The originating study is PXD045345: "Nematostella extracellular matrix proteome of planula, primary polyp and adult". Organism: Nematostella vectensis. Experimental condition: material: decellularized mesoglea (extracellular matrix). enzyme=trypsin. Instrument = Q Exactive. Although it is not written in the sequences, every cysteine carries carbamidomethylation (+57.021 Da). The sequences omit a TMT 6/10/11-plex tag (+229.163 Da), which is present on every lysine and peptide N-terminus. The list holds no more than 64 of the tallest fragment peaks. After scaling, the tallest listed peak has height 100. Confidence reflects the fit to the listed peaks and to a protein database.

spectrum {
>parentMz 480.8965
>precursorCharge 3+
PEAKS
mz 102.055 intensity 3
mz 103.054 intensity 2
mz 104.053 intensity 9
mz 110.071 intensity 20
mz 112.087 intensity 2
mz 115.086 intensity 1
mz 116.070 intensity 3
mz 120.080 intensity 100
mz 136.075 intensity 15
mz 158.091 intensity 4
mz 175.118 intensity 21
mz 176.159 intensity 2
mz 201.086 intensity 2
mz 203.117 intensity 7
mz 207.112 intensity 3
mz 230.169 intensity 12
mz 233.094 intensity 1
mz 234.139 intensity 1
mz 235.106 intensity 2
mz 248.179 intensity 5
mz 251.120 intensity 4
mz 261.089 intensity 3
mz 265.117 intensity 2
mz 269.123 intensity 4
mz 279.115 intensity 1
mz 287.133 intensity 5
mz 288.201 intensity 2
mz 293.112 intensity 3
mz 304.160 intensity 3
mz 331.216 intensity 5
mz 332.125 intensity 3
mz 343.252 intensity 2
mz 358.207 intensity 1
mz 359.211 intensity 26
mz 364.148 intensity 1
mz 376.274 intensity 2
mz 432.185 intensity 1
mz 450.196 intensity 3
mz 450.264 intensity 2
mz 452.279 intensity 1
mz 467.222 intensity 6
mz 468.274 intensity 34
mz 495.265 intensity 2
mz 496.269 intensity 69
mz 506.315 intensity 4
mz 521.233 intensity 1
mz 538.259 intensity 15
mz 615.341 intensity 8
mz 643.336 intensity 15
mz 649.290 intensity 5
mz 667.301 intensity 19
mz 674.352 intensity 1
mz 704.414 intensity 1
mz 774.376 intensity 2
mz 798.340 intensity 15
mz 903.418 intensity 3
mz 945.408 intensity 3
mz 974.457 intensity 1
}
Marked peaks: 120.080: immonium F; 496.269: b2+; 468.274: a2+; 359.211: b1+; 175.118: y1+; 110.071: immonium H; 667.301: y5+; 538.259: y4+; 136.075: immonium Y; 643.336: b3+; 798.340: y6+; 230.169: cleaved tag; 104.053: immonium M; 615.341: a3+; 467.222: y3+; 331.216: a1+; 649.290: y5-H2O+; 287.133: y2-NH3+; 251.120: FM-CO internal; 158.091: y1-NH3+; 332.125: MEA internal; 450.196: y3-NH3+; 261.089: ME internal; 293.112: YE internal; 102.055: immonium E; 304.160: y2+; 207.112: AY-CO internal; 945.408: y7+; 903.418: b5+; 112.087: immonium R-NH3; 774.376: b4+; 265.117: YE-CO internal; 235.106: AY internal; 201.086: EA internal; 233.094: ME-CO internal; 974.457: b6+; 279.115: FM internal; 521.233: y4-NH3+; 364.148: EAY internal
Rank 1: EHFMEAYER
Assignment confidence: near certain
Next best: none close
Modified residues: only the fixed ones; Monoisotopic mass: 1439.6706 Da; Matched intensity: 91%; Bonds covered: 8 of 8; Protein match: procollagen-proline 4-dioxygenase (NEMVEDRAFT_v1g195205, A7T0N3); Location: 277-285; Protein's organism: Nematostella vectensis; Observed mass: 1439.668 Da